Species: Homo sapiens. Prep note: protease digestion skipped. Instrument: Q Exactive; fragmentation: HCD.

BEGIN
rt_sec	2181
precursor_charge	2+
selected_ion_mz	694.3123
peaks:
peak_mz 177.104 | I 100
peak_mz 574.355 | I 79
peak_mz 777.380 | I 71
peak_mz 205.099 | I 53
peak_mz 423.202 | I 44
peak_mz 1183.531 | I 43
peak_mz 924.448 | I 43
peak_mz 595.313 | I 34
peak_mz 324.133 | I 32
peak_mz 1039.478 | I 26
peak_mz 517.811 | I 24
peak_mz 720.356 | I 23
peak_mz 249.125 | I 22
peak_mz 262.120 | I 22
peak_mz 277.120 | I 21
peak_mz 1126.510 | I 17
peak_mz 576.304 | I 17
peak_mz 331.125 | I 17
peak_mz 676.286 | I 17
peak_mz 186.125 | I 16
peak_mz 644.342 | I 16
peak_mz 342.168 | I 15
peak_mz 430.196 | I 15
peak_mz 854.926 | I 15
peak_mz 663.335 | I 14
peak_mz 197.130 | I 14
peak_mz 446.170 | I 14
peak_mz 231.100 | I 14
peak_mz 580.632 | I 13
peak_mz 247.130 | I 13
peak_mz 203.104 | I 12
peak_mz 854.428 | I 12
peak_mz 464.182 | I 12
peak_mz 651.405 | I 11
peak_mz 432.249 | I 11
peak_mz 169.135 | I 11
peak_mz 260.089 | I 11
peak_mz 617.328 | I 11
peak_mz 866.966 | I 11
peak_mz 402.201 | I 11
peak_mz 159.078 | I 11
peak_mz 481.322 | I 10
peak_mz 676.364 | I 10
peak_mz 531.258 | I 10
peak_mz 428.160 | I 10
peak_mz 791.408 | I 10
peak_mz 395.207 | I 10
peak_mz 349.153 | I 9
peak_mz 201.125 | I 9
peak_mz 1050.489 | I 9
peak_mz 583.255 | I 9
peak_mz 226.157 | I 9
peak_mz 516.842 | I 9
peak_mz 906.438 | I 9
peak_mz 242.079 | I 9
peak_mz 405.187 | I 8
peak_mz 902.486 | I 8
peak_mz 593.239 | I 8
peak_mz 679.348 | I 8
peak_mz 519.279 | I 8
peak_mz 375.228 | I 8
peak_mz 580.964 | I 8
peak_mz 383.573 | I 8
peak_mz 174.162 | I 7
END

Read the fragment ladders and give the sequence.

The precursor at m/z 694.3123, charge 2+, has a neutral mass of 1386.610 Da.

From the C-terminus, the y series, with water plus one proton (19.018) as its origin:
y2 247.130: +228.112 = a gap (could be D + L/I, or E + V, or M + P, in either order)
y3 375.228: +128.098 = K
y4 432.249: +57.021 = G
y5 519.279: +87.030 = S
y6 576.304: +57.025 = G
y7 663.335: +87.031 = S
y8 720.356: +57.021 = G
y9 777.380: +57.024 = G
y10 924.448: +147.068 = F
y11 1039.478: +115.030 = D
y12 1126.510: +87.032 = S
y13 1183.531: +57.021 = G
Mass difference, last y ion to MH+: 204.09 = a gap (could be F + G, in either order)

b series from the N-terminal end, starting value H+ (1.007):
b2 205.099: +204.092 = a gap (could be F + G, in either order)
b3 262.120: +57.021 = G
b4 349.153: +87.033 = S
b5 464.182: +115.029 = D

Combined: {204.092}GSDFGGSGSGK{228.112}. These steps give only the mass of each gap.

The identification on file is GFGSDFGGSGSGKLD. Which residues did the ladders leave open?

Gap 204.092 -> GF (204.090)
Gap 228.112 -> LD (228.111)
The whole peptide comes to 1386.605 Da, against 1386.610 measured.

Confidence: 99%
Fragment ions:
y2	247.130
y3	375.228
y4	432.249
y5	519.279
y6	576.304
y7	663.335
y8	720.356
y9	777.380
y10	924.448
y11	1039.478
y12	1126.510
y13	1183.531
b2	205.099
b3	262.120
b4	349.153
b5	464.182
y10-H2O	906.438
b5-H2O	446.170
b6-H2O	593.239
a2	177.104
internal GK	186.125
internal GSD-H2O	242.079
internal GSD	260.089